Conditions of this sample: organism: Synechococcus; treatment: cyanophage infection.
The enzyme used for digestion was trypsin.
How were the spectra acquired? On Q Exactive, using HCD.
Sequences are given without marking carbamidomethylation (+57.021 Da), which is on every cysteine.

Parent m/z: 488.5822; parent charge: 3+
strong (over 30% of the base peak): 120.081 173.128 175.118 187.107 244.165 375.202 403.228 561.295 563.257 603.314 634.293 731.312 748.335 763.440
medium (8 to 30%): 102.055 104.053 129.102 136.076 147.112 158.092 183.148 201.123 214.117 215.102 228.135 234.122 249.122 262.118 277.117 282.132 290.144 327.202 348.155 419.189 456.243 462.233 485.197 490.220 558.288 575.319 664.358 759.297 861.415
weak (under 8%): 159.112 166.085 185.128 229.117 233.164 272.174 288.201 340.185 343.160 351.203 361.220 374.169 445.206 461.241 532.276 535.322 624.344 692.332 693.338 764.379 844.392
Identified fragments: 175.118 (y1 +R), 290.144 (y2 +D), 403.228 (y3 +L), 563.257 (y4 +C), 282.132 (y4²⁺), 634.293 (y5 +A), 748.335 (y6 +N), 861.415 (y7 +L), 277.117 (b2 +FE), 348.155 (b3 +A), 419.189 (b4 +A), 490.220 (b5 +A), 603.314 (b6 +L), 158.092 (y1-NH3), 731.312 (y6-NH3), 844.392 (y7-NH3), 249.122 (a2), 462.233 (a5), 575.319 (a6), 185.128 (int(AL)), 201.123 (int(LD-CO)), 214.117 (int(AAA)), 228.135 (int(LN)), 229.117 (int(LD)), 327.202 (int(AAAL)), 343.160 (int(EAAA)), 102.055 (imm E), 120.081 (imm F)
Candidate sequences:
#1 FEAAALLNACLDR [near certain, 99%]
Molecular formula: C63H102N18O20S
Monoisotopic mass: 1462.7238 Da
Precursor error: +0.6 ppm
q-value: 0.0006
Measured neutral mass: 1462.725 Da
Order taken from the database: F1-E2